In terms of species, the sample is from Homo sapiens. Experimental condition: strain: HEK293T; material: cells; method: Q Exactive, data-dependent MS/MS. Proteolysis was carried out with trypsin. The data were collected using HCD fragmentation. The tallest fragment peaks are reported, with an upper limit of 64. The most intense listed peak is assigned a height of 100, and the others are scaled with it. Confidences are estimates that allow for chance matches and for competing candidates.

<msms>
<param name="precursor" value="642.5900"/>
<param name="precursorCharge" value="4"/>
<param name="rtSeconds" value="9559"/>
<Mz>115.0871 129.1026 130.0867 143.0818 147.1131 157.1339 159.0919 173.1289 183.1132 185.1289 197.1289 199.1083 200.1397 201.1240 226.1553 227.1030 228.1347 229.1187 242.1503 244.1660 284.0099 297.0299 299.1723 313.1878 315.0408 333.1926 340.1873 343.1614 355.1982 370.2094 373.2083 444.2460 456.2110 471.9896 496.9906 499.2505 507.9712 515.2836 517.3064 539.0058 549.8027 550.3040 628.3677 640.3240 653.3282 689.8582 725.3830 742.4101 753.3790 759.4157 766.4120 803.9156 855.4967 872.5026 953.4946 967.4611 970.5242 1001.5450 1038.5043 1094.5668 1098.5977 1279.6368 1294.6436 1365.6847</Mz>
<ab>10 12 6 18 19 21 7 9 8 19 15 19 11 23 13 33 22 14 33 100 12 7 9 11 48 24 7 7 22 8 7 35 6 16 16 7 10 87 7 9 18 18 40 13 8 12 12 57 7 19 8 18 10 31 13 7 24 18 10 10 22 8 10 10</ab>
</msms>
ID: [+42.0106]-AAVAGEDGRMIASQVVDINLAAEPK (high, 90%)
Modified residues: acetylation on the N-terminus; Formula: C109H183N31O38S; Stretches of unproven order: A1-A4, G5-V16
Matched peaks:
ion	m/z
y1-H2O	129.1026
y1-NH3	130.0867
y1	147.1131
y2-H2O	226.1553
internal-VAG	228.1347
internal-AVA	242.1503
y2	244.1660
internal-NLA	299.1723
internal-DIN	343.1614
b4	355.1982
internal-NLAA	370.2094
y3	373.2083
y4	444.2460
y5	515.2836
y6	628.3677
y7-NH3	725.3830
y7	742.4101
y8	855.4967
y9-NH3	953.4946
y9	970.5242